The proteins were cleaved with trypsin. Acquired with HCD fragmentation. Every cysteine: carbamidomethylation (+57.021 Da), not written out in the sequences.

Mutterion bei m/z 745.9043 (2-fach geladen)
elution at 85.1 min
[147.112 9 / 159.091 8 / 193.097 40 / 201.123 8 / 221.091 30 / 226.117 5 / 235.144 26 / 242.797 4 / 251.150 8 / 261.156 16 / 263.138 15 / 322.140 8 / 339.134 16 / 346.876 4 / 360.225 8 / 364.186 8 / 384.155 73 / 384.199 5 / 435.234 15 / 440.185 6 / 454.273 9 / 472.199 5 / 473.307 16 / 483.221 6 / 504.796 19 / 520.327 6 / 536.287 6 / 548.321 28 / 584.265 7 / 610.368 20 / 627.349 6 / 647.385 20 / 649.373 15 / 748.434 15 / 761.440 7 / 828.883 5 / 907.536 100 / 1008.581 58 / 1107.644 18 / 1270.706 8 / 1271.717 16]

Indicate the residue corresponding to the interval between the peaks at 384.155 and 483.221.
The spacing of 99.066 matches valine (V), whose residue mass is 99.068.

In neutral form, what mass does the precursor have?
Multiplying (m/z − 1.00728) by 2 gives a neutral mass of 1489.794 Da.

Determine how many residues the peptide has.
13 amino acid residues.

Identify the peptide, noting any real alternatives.
GYYVTPSIHLVNK
How sure: 0.99
Close rivals: none close

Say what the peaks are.
147.11	y1
193.10	a2
201.12	VT internal
221.09	b2
235.14	YV-CO internal
251.15	IH internal
261.16	y2
263.14	YV internal
360.23	y3
364.19	YVT internal
384.16	b3
435.23	PSIH internal
454.27	y8++
473.31	y4
483.22	b4
504.80	y9++
548.32	PSIHL internal
584.27	b5
610.37	y5
627.35	y11-NH3++
647.39	PSIHLV internal
907.54	y8
1008.58	y9
1107.64	y10
1270.71	y11

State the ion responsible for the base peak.
The peak at m/z 907.536 is the ion y8, which here means the last 8 residues (PSIHLVNK), charge 1+.

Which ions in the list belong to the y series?
y1, y2, y3, y4, y5, y8, y9, y10 and y11.

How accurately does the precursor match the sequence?
The calculated m/z equals 745.9037; accordingly, the error equals +0.8 ppm.

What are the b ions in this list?
b2, b3, b4 and b5.